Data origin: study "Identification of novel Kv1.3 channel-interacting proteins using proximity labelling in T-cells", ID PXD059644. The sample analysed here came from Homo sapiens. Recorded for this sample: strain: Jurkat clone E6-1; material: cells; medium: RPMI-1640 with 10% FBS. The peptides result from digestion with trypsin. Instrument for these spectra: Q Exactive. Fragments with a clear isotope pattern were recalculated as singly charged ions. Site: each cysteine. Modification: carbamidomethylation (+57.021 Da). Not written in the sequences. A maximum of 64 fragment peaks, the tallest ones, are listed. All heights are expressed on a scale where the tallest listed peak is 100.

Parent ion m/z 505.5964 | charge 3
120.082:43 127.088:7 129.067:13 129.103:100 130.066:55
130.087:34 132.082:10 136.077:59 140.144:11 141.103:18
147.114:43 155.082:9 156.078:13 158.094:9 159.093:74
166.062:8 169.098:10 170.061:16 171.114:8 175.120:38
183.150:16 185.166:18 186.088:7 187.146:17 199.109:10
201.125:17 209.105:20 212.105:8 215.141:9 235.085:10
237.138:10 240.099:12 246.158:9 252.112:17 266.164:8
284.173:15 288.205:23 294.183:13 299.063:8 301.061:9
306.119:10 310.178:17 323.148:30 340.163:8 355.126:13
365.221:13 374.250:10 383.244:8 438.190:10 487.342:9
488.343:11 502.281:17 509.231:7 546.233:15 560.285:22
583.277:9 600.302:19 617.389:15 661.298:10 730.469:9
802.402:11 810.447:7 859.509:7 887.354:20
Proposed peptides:
- KVEQDLWNHAFK (confident, 99%)
Modified residues: none | Molecular formula: C70H103N19O19 | Error: -0.3 ppm | Explained intensity: 37% | Bonds covered: 6 of 11 | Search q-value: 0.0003 | Protein match: Nonsense-mediated mRNA decay factor SMG7 (SMG7, Q92540) | Protein positions: 55-66
Assignments:
147.114	y1+
294.183	y2+
365.221	y3+
502.281	y4+
802.402	y6+
600.302	b5+
129.103	y1-H2O+
130.087	y1-NH3+
583.277	b5-NH3+
323.148	internal-NHA
438.190	internal-WNH
509.231	internal-WNHA
120.082	Imm-F
159.093	Imm-W